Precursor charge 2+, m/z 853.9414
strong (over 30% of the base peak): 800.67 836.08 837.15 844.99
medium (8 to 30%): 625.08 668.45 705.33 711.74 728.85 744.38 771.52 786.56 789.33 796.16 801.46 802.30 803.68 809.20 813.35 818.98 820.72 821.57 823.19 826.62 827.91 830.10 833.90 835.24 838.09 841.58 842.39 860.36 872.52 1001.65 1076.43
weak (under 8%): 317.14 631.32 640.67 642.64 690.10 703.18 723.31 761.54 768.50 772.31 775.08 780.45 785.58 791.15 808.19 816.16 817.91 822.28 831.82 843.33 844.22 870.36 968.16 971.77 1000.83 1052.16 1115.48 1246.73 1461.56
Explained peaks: y6 at 631.32 | y7 at 744.38 | y8 at 872.52 | y11 at 1115.48 | y13^2 at 705.33 | b8 at 835.24 | b10 at 1076.43 | b14 at 1461.56 | precursor-H2O^2 at 844.99
Peptide call: ALLYMDGAQIDGNVVK
Reliability: very likely, 90%
Other candidates: none in contention
PTMs: none
Molecular formula: C75H123N19O24S
Intensity explained: 15%
Backbone bonds with an ion: 6 of 15
Measured neutral mass: 1705.868 Da
Order not fixed by the main ion series: A1-L3, Y4-M5, D6-A8, D11-V14, V15-K16

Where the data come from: The proteins were cleaved with trypsin. For these spectra the fragmentation method was CID. Fragment m/z values are accurate only to about 0.5.